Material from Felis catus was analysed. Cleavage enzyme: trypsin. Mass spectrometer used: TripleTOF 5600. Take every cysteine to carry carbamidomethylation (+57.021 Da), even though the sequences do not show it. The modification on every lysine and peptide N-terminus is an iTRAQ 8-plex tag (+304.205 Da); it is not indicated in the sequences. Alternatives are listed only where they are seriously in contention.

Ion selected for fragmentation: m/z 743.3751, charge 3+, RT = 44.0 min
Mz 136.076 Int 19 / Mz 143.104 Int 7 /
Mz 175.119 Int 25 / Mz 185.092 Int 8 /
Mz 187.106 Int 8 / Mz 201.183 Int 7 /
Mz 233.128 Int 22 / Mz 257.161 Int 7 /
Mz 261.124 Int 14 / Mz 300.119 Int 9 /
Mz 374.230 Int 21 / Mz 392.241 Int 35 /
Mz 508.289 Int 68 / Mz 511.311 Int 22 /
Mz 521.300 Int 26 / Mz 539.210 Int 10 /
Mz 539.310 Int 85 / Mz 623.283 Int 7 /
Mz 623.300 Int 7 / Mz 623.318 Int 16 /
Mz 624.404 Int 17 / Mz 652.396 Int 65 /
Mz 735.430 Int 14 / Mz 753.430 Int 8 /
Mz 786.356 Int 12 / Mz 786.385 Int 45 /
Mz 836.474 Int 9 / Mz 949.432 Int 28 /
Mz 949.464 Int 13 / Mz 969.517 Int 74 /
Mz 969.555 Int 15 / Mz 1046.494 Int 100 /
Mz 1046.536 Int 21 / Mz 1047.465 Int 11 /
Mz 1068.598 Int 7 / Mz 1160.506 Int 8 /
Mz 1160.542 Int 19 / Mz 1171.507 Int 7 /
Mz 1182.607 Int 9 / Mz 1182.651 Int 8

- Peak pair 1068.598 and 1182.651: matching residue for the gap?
  Gap of 114.053 observed, consistent with residue mass 114.043 for asparagine (N).

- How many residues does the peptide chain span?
  Its length is 16 residues.

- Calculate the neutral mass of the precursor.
  2227.103 Da, calculated as (m/z − 1.00728) × 3.

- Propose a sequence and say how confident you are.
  {"SFITTDVNPYYDSFVR": "very high, 99%"}

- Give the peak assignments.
  175.119	y1
508.289	y4
623.318	y5
786.385	y6
949.432	y7
1046.494	y8
1160.542	y9
392.241	b1
539.310	b2
652.396	b3
753.430	b4
969.517	b6
1068.598	b7
1182.651	b8
257.161	y2-NH3
521.300	b2-H2O
735.430	b4-H2O
836.474	b5-H2O
511.311	a2
624.404	a3
233.128	int(PY-CO)
261.124	int(PY)
539.210	int(PYYD)
136.076	immonium Y

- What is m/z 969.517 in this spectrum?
  Assignment for m/z 969.517: b6, i.e. the first 6 residues (SFITTD), charge 1+.

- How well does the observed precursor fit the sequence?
  The calculated m/z is 743.3774, so the error is -3.1 ppm.